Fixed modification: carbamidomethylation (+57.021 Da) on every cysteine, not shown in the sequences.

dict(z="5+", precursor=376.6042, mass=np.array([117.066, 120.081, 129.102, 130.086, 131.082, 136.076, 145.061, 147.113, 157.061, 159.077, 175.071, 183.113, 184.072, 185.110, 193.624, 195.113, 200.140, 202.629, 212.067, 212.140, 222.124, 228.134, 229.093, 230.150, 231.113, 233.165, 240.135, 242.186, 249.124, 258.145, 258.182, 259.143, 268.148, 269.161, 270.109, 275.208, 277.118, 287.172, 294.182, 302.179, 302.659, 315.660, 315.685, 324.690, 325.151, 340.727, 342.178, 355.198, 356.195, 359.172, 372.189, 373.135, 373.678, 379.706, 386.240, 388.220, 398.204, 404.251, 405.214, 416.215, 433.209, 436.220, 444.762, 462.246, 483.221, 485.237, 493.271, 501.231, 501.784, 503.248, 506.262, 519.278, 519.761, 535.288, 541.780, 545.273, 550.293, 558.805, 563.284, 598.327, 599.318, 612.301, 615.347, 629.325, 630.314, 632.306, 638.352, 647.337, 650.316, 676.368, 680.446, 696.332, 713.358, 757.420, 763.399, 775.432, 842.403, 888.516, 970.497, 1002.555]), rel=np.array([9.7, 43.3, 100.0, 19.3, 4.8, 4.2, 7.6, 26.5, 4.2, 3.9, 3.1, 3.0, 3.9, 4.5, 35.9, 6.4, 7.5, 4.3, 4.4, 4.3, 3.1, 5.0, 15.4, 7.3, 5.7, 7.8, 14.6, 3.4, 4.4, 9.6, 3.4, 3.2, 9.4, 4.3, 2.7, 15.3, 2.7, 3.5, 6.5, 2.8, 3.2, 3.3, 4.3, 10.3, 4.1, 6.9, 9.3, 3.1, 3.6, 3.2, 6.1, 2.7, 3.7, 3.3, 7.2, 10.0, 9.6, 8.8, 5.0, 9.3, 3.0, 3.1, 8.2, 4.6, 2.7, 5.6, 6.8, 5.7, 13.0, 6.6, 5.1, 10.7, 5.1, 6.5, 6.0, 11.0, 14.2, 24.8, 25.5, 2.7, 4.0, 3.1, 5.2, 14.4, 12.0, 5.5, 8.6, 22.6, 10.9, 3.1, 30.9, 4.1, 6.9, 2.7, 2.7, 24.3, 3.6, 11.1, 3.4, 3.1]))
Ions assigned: no ion series assigned
Ranking: unknown
Precursor neutral mass: 1877.985 Da

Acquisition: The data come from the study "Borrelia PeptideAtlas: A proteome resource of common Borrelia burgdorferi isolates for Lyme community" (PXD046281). The sample analysed here came from Borreliella burgdorferi. Experimental condition: run type: fraction series; strain: B31-5A4; extract: total proteome, high pH reversed-phase fractionation; fraction: fraction 6.